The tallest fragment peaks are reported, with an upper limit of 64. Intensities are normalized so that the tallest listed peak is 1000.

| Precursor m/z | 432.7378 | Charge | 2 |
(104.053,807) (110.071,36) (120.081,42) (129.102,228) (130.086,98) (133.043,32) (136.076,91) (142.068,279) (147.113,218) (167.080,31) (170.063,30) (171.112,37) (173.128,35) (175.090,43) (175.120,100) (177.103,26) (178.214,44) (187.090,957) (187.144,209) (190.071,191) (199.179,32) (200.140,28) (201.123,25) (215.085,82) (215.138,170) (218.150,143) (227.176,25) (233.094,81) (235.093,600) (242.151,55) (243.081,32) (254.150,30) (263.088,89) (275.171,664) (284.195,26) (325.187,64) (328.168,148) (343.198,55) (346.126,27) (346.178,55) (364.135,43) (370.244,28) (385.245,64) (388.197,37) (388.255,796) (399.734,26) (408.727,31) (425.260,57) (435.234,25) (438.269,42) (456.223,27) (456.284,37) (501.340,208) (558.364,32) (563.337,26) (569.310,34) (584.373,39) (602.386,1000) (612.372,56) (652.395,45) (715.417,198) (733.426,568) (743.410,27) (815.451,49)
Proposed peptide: MMTILGAK (confident, 99%)
Modifications: none; Chemical formula: C37H69N9O10S2; Bonds covered: 7 of 7; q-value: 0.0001; Observed mass: 863.461 Da; Order not fixed by the main ion series: none
Peak assignments: y(6) 602.386 | immonium M 104.053 | y(4) 388.255 | y(3) 275.171 | a(2) 235.093 | y(7) 733.426 | y(1)-H2O 129.102 | y(1) 147.113 | internal-TI-CO 187.144 | y(5) 501.340 | y(7)-H2O 715.417 | internal-TI 215.138 | internal-MTI-H2O 328.168 | y(2) 218.150 | y(1)-NH3 130.086 | b(2) 263.088 | internal-MT-H2O 215.085 | internal-MT 233.094 | internal-TILG 385.245 | internal-LGA 242.151 | internal-MTI 346.178 | b(3) 364.135 | y(6)-H2O 584.373 | internal-LG 171.112 | internal-IL-CO 199.179 | y(4)-H2O 370.244 | y(2)-H2O 200.140 | b(3)-H2O 346.126 | internal-ILG 284.195 | internal-IL 227.176 | y(2)-NH3 201.123

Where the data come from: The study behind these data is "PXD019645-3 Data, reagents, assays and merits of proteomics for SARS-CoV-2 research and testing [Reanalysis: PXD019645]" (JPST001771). Experimental condition: material: cells. The digestion used trypsin. Note that the instrument was Orbitrap Fusion Lumos.